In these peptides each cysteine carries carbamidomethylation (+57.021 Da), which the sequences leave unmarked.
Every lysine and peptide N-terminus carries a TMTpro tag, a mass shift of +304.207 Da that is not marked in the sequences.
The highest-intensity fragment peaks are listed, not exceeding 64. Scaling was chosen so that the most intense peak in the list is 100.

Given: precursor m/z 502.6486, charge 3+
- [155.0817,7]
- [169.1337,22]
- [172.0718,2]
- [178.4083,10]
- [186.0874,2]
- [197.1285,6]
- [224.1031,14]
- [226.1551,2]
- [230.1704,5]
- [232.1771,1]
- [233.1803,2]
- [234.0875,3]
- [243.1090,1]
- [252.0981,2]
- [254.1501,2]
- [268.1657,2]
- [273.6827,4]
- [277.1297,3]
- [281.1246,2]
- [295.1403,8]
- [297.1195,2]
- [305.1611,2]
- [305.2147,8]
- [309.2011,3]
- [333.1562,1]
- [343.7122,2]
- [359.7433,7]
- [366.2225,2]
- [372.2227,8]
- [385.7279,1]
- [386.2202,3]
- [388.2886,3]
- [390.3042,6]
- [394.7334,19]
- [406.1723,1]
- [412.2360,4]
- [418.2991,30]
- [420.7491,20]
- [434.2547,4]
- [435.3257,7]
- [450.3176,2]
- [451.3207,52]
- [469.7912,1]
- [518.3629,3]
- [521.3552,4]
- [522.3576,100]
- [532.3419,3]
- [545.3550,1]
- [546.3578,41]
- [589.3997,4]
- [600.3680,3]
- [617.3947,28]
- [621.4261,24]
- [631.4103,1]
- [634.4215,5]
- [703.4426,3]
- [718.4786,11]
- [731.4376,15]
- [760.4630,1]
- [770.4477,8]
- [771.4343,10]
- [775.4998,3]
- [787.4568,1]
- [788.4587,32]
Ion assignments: 451.3207 -> y1, 522.3576 -> y2, 621.4261 -> y3, 718.4786 -> y4, 359.7433 -> y4^2+, 775.4998 -> y5, 418.2991 -> b1, 546.3578 -> b2, 617.3947 -> b3, 731.4376 -> b4, 788.4587 -> b5, 600.3680 -> b3-NH3, 770.4477 -> b5-H2O, 771.4343 -> b5-NH3, 390.3042 -> a1, 518.3629 -> a2, 589.3997 -> a3, 703.4426 -> a4, 760.4630 -> a5, 155.0817 -> internal-GP, 169.1337 -> internal-PV-CO, 172.0718 -> internal-NG, 186.0874 -> internal-AN, 197.1285 -> internal-PV, 243.1090 -> internal-ANG, 254.1501 -> internal-GPV, 268.1657 -> internal-PVA, 305.2147 -> cleaved tag
Top hit: LQANGPVAK
ID confidence: firm
Competing matches: none
PTMs: only the fixed ones | Monoisotopic mass: 1504.9223 Da | Mass error: +1.1 ppm | Intensity explained: 73% | Bonds covered: 8 of 8 | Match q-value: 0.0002 | Source protein: Nucleolar and coiled-body phosphoprotein 1 (NOLC1, Q14978) | Order not fixed by the main ion series: none

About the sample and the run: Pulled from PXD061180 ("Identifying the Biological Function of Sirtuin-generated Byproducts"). In terms of species, the sample is from Homo sapiens. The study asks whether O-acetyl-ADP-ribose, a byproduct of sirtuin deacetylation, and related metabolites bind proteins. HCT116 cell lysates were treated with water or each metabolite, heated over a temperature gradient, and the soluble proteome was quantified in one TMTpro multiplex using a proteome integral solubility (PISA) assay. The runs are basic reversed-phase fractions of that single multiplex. Sample conditions: strain: HCT116; material: cell lysate; extract: soluble fraction after 48-58 °C heat gradient; multiplexed treatments: water control, O-acetyl-ADP-ribose, ADP-ribose, nicotinamide, NAD, AMP (1 mM each). Protein cleavage by trypsin. The peptide ions were fragmented by HCD; the mass spectrometer was Orbitrap Fusion Lumos.